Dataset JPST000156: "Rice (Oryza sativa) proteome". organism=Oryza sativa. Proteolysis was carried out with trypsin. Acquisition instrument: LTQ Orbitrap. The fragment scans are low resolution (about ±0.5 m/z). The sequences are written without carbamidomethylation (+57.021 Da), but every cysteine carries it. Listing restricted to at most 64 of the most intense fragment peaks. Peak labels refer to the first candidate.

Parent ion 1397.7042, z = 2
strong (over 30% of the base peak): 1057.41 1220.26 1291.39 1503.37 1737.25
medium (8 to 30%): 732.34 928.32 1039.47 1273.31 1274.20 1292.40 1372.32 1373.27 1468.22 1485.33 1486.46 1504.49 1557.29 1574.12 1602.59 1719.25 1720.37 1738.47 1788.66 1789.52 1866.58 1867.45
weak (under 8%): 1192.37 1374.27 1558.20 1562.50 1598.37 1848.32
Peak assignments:
732.34	y_7+
928.32	y_9+ +PV
1057.41	y_10+ +E
1220.26	y_11+ +Y
1602.59	y_15+
1788.66	y_17+ +AD
1192.37	b_11+
1866.58	b_17+
1372.32	b_13-H2O+
1485.33	b_14-H2O+
1273.31	b_12-H2O+ or y_12-H2O+
1291.39	y_12+ or b_12+
1486.46	b_14-NH3+ or y_14-NH3+
1503.37	y_14+ or b_14+
1373.27	b_13-H2O+ iso1
1789.52	y_17+ iso1
1867.45	b_17+ iso1
Candidate peptides:
- AFADSITNWADVVIAYEPVWAIGTGK 90%
Mods: none
Elemental formula: C131H192N30O38
Theoretical neutral mass: 2793.4014 Da
Precursor error: -2.7 ppm
Share of listed intensity explained: 63%
Cleavages seen: 6 of 25
Measured neutral mass: 2793.394 Da
Order taken from the database: A1-W9, A10-D11, V12-A15, P18-V19, W20-K26